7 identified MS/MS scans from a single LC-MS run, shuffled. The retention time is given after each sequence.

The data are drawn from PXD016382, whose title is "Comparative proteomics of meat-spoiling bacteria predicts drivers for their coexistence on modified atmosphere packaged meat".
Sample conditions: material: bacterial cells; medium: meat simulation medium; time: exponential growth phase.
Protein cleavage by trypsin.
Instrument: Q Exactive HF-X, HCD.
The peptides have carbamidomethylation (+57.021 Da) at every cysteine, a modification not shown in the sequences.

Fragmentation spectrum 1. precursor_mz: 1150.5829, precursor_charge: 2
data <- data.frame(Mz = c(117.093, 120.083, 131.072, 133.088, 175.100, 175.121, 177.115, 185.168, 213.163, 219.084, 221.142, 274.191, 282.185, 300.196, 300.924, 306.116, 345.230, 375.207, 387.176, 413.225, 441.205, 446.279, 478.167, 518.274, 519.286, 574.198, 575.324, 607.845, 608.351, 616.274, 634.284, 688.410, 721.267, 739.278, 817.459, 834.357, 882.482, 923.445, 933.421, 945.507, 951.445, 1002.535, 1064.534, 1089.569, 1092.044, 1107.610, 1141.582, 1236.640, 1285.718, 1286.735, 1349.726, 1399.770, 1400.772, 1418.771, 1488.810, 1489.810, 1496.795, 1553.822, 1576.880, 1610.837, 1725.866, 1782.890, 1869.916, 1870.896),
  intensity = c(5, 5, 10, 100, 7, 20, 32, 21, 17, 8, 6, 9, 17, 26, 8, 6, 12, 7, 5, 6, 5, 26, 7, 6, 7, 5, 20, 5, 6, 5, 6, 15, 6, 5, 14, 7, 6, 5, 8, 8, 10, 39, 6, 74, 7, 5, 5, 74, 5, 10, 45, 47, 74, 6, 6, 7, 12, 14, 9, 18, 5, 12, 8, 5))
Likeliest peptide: VISMSGDGGFLFSGQELETAVR
Estimated confidence: high, 99%
Peak assignments: 120.083: immonium F, 175.121: y1, 185.168: a2, 213.163: b2, 219.084: internal SM, 274.191: y2, 282.185: b3-H2O, 300.196: b3, 306.116: internal SMS, 345.230: y3, 375.207: internal GGFL, 413.225: b4-H2O, 446.279: y4, 518.274: b5, 575.324: y5, 688.410: y6, 817.459: y7, 923.445: a10, 933.421: b10-H2O, 945.507: y8, 951.445: b10, 1002.535: y9, 1089.569: y10, 1092.044: y21-H2O++, 1141.582: precursor-H2O++, 1236.640: y11, 1349.726: y12, 1496.795: y13, 1553.822: y14, 1610.837: y15, 1725.866: y16, 1782.890: y17, 1869.916: y18
Retention time: 60.6 min

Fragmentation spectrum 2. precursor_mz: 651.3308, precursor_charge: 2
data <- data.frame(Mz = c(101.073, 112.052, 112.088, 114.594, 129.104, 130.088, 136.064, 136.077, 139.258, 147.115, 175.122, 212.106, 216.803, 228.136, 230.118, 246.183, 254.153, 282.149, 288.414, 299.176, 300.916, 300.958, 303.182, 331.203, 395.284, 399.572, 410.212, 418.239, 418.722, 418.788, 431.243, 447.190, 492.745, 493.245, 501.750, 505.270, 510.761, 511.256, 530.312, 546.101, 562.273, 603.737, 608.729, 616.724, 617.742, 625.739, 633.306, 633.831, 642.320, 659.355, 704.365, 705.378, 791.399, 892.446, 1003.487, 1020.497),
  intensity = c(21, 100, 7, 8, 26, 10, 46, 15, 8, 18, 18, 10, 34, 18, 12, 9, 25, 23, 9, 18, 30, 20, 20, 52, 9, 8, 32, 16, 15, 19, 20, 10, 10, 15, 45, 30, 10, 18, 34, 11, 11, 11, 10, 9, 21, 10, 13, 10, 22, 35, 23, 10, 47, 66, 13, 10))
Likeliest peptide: [Gln->pyro-Glu]-QAVQTSAQSSPSK
Estimated confidence: high, 99%
Peak assignments: 101.073: immonium Q, 129.104: y1-H2O, 130.088: y1-NH3, 147.115: y1, 254.153: a3, 282.149: b3, 299.176: internal AVQ, 331.203: y3, 410.212: b4, 418.239: y4, 493.245: b5-H2O, 501.750: y10-H2O++, 505.270: y5, 510.761: y10++, 511.256: b5, 642.320: precursor-H2O++, 704.365: y7, 791.399: y8, 892.446: y9, 1003.487: y10-NH3, 1020.497: y10
Retention time: 26.7 min

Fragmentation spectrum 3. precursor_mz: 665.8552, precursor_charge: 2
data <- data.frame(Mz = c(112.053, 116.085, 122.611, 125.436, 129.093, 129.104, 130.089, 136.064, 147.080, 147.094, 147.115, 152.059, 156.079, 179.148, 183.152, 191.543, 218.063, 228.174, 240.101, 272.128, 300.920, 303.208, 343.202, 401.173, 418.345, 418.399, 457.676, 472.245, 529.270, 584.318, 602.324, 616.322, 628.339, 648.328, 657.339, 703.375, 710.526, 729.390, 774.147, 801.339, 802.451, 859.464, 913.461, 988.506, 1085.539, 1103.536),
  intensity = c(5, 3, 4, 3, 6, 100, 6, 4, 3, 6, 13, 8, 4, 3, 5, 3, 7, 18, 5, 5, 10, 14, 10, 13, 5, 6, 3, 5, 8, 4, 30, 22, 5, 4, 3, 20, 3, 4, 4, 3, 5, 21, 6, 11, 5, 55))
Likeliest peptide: VKDEGVTPSDGVK
Estimated confidence: high, 99%
Peak assignments: 129.104: y1-H2O, 130.089: y1-NH3, 147.115: y1, 228.174: b2, 272.128: internal DGV, 303.208: y3, 343.202: b3, 401.173: internal DEGV, 472.245: b4, 529.270: b5, 584.318: y6-H2O, 602.324: y6, 616.322: y12++, 628.339: b6, 657.339: precursor-NH3++, 703.375: y7, 729.390: b7, 802.451: y8, 859.464: y9, 988.506: y10, 1085.539: b11, 1103.536: y11
Retention time: 26.3 min

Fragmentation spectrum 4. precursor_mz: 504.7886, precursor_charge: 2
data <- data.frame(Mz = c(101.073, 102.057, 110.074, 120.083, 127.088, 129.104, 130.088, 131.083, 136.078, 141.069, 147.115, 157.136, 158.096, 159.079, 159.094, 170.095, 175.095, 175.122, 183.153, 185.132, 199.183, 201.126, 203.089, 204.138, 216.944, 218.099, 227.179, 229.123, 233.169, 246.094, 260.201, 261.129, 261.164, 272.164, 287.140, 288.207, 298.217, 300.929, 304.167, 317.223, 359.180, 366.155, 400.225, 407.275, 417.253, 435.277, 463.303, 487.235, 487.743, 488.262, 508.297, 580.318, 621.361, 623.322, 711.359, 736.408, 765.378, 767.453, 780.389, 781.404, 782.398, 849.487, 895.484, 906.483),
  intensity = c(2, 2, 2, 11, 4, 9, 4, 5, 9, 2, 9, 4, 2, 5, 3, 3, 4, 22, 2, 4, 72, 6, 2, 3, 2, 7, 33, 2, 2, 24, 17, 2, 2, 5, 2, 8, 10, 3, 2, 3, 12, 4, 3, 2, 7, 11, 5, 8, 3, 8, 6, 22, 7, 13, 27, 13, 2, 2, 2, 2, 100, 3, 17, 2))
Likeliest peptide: LLAMYLER
Estimated confidence: high, 99%
Peak assignments: 102.057: immonium E, 136.078: immonium Y, 157.136: internal LA-CO, 158.096: y1-NH3, 175.122: y1, 185.132: internal LA, 199.183: a2, 203.089: internal AM, 227.179: b2, 287.140: y2-NH3, 298.217: b3, 304.167: y2, 366.155: internal AMY, 400.225: y3-NH3, 417.253: y3, 580.318: y4, 711.359: y5, 765.378: y6-NH3, 782.398: y6, 895.484: y7
Retention time: 50.0 min

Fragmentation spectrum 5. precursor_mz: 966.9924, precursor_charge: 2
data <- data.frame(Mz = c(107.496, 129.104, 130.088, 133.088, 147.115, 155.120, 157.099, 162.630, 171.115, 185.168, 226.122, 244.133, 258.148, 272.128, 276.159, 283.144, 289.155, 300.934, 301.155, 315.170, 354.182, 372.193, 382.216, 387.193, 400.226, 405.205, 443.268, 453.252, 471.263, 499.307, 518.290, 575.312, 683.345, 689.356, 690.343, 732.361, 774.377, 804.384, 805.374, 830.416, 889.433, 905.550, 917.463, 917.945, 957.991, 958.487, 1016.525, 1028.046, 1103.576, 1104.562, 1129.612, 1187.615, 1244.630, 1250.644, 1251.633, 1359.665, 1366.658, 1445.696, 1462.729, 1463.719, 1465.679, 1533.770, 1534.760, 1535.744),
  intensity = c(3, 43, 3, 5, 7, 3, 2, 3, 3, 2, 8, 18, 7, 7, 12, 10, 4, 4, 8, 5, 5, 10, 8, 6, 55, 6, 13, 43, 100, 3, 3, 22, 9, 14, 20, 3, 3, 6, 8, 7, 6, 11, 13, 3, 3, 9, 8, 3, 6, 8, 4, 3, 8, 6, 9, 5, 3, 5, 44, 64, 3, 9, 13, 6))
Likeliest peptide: VGDKAPDFSVLDNGLEEK
Estimated confidence: high, 99%
Peak assignments: 129.104: a2, 130.088: y1-NH3, 147.115: y1, 157.099: b2, 171.115: internal GL, 244.133: a3, 258.148: y2-H2O, 272.128: b3, 276.159: y2, 301.155: internal GDK, 315.170: internal DKA, 372.193: internal GDKA, 382.216: b4-H2O, 387.193: y3-H2O, 400.226: b4, 405.205: y3, 443.268: a5, 453.252: b5-H2O, 471.263: b5, 518.290: y4, 575.312: y5, 683.345: b7, 689.356: y6, 804.384: y7, 830.416: b8, 917.463: y8, 957.991: precursor-H2O++, 958.487: precursor-NH3++, 1016.525: b10, 1103.576: y10, 1129.612: b11, 1244.630: b12, 1250.644: y11, 1445.696: y13-NH3, 1462.729: y13, 1533.770: y14, 1534.760: y14 isotope
Retention time: 49.6 min

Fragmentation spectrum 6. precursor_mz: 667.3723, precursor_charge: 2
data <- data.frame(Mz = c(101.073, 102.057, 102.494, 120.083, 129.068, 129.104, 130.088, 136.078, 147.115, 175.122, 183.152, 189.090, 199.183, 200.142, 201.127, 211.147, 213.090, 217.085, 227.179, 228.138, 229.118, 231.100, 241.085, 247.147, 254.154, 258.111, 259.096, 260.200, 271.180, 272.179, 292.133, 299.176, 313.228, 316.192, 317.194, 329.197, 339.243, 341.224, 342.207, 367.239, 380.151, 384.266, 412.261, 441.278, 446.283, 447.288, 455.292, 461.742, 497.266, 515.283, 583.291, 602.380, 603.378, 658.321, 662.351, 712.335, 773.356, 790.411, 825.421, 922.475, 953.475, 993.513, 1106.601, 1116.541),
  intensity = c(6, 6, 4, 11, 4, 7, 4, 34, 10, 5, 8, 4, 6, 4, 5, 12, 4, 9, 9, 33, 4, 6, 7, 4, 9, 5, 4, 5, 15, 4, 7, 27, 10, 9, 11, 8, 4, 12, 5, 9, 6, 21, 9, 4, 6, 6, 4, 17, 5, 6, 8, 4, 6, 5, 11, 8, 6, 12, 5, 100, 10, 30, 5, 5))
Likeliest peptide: GGLLAPLESGTYR
Estimated confidence: high, 99%
Peak assignments: 102.057: immonium E, 136.078: immonium Y, 175.122: y1, 183.152: internal PL-CO, 189.090: internal ES-CO, 199.183: internal LL-CO, 200.142: a3, 211.147: internal PL, 217.085: internal ES, 227.179: internal LL, 228.138: b3, 313.228: a4, 341.224: b4, 384.266: a5, 412.261: b5, 461.742: y8++, 497.266: y9++, 583.291: y5, 712.335: y6, 825.421: y7, 922.475: y8, 993.513: y9, 1106.601: y10
Retention time: 52.1 min

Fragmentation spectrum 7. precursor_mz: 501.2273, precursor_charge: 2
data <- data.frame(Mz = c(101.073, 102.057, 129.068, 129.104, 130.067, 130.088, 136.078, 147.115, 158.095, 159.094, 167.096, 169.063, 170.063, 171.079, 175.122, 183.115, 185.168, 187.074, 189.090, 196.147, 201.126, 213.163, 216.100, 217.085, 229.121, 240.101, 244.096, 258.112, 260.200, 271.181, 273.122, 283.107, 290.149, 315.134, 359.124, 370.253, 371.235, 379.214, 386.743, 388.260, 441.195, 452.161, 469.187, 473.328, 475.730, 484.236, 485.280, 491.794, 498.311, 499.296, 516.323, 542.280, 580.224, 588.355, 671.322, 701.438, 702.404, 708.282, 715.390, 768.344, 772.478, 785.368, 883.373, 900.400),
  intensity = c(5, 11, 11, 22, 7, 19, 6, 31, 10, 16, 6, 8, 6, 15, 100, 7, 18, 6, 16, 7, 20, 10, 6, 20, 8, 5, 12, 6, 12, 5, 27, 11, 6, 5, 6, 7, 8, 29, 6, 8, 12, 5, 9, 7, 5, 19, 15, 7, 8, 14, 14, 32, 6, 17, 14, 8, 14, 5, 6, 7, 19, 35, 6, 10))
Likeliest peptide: TDNEYGFR
Estimated confidence: high, 99%
Peak assignments: 102.057: immonium E, 136.078: immonium Y, 158.095: y1-NH3, 175.122: y1, 189.090: a2, 217.085: b2, 359.124: internal DNE, 379.214: y3, 542.280: y4, 671.322: y5, 768.344: y6-NH3, 785.368: y6, 883.373: y7-NH3, 900.400: y7
Retention time: 33.9 min